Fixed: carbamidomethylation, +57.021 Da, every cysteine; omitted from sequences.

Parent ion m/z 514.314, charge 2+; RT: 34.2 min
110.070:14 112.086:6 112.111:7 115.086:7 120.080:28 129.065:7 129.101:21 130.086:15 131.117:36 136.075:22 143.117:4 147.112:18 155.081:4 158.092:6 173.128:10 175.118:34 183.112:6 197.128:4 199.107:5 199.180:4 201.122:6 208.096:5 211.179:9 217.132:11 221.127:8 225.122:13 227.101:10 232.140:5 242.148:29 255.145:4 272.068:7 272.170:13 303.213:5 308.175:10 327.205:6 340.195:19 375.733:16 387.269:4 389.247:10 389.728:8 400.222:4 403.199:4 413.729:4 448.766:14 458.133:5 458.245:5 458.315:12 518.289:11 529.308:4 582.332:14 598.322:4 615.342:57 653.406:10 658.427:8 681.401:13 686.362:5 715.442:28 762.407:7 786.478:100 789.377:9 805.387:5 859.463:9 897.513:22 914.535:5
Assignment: LQAGSIAIVR
Match confidence: 0.98
Chemical formula: C45H82N14O13 | Theoretical neutral mass: 1026.6186 Da | Explained intensity: 33% | Bonds covered: 6 of 9 | Precursor neutral mass: 1026.613 Da
Explained peaks: 112.086 is imm R-NH3, 158.092 is y1-NH3+, 175.118 is y1+, 225.122 is b2-NH3+, 242.148 is b2+, 387.269 is y3+, 448.766 is y9-H2O++, 658.427 is y6+, 715.442 is y7+, 786.478 is y8+, 897.513 is y9-NH3+, 914.535 is y9+

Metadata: Sampled organism(s): Homo sapiens. Peptides were generated by digestion with trypsin. Spectra were acquired by HCD fragmentation; the instrument was Orbitrap Exploris 480.